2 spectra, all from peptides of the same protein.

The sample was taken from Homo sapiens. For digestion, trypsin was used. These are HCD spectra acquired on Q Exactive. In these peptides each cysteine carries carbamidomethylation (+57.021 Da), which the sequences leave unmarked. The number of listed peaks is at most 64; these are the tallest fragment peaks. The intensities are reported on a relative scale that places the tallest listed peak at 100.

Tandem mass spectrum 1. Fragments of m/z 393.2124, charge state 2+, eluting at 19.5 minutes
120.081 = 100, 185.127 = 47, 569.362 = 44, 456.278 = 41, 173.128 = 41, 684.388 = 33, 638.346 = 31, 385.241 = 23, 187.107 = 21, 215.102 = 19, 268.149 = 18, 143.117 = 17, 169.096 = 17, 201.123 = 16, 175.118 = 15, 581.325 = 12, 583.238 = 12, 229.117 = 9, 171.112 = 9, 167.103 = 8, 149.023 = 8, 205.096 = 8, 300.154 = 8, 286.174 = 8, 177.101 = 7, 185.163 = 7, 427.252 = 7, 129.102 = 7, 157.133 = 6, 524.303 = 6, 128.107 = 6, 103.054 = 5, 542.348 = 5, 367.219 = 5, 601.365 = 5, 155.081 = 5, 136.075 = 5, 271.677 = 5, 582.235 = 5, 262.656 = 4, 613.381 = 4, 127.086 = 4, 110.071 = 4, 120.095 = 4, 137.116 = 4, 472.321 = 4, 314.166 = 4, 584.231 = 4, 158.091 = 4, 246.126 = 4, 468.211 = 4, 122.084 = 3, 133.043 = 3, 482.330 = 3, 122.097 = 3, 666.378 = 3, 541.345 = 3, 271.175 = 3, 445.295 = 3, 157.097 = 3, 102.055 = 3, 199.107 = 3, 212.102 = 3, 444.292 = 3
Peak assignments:
- 185.13: y1
- 314.17: y2
- 427.25: y3
- 524.30: y4
- 262.66: y4++
- 581.33: y5
- 638.35: y6
- 205.10: b2
- 177.10: a2
- 212.10: internal-GGP
- 102.06: imm(E)
- 120.08: imm(F)
Putative peptide: FGGPLER[Label:13C(6)15N(4)] (99%)

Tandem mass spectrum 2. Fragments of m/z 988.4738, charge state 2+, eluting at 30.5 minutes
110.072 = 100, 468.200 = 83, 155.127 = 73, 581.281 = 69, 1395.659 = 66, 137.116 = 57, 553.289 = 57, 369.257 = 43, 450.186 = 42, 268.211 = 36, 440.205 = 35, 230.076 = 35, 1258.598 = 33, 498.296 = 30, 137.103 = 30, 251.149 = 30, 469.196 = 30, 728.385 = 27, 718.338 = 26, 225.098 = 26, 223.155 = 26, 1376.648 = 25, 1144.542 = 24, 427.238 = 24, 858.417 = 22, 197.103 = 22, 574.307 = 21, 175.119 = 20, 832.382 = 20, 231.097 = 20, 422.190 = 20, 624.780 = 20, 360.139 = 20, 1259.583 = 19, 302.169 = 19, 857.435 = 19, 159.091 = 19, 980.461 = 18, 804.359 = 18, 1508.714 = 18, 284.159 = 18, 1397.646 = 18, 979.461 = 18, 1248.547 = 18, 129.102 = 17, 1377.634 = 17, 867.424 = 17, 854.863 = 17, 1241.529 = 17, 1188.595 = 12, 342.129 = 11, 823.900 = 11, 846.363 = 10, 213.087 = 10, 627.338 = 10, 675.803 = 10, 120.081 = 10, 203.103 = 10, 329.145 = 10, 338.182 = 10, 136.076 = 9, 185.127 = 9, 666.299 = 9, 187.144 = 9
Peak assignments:
- 155.13: y1
- 268.21: y2
- 369.26: y3
- 498.30: y4
- 627.34: y5
- 728.39: y6
- 857.44: y7
- 1144.54: y9
- 1258.60: y10
- 1395.66: y11
- 468.20: b4
- 581.28: b5
- 718.34: b6
- 832.38: b7
- 1248.55: b10
- 624.78: b10++
- 804.36: b13++
- 854.86: b14++
- 137.12: y1-H2O
- 1377.63: y11-H2O
- 858.42: y14-NH3++
- 450.19: b4-H2O
- 666.30: b11-H2O++
- 846.36: b14-NH3++
- 440.21: a4
- 553.29: a5
- 979.46: p-H2O++
- 197.10: internal-SH-CO
- 203.10: internal-ET-CO
- 213.09: internal-ET-H2O
- 223.16: internal-HI-CO
- 225.10: internal-SH
- 231.10: internal-ET
- 251.15: internal-HI
- 338.18: internal-SHI
- 342.13: internal-ETE-H2O
- 360.14: internal-ETE
- 110.07: imm(H)
- 159.09: imm(W)
Putative peptide: GWSHIHNTWETEETLK[Label:13C(6)15N(2)] (99%)

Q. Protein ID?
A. Chromodomain-helicase-DNA-binding protein 1 (CHD1, O14646).